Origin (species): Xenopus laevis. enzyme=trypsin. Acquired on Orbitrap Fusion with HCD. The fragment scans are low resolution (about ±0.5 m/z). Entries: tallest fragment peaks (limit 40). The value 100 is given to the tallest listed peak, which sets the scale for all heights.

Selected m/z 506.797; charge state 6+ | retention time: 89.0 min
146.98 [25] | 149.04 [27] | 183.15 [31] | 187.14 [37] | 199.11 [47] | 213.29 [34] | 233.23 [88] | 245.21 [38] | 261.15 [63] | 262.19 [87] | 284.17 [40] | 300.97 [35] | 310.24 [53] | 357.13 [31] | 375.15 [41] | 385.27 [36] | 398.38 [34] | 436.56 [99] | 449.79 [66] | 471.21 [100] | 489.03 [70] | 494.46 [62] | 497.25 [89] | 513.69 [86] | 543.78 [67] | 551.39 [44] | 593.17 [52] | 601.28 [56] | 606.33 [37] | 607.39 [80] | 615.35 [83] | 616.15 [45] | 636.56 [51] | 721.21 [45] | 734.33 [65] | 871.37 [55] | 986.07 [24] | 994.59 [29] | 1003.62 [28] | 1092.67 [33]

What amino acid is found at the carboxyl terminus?
K, that is, lysine.

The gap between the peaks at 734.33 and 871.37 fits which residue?
The match is histidine (H): gap 137.04, residue mass 137.06.

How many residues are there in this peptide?
Its length is 27 residues.

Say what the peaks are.
y1 +K 146.98, y6 734.33, y7 +H 871.37, y11^2 636.56, b7^2 398.38, b9^2 +VV 497.25, b10 +V 1092.67, b11^2 +H 615.35, a2 199.11

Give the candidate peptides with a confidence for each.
{"PELAVERVVVHPLVLLSVVDHFNRIGK": "99%"}

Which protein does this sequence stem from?
26S proteasome non-ATPase regulatory subunit 7 (psmd7.S, A0A1L8GER1), residues 2 to 28.

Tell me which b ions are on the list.
b7, b9, b10 and b11.

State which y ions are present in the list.
y1, y6, y7 and y11.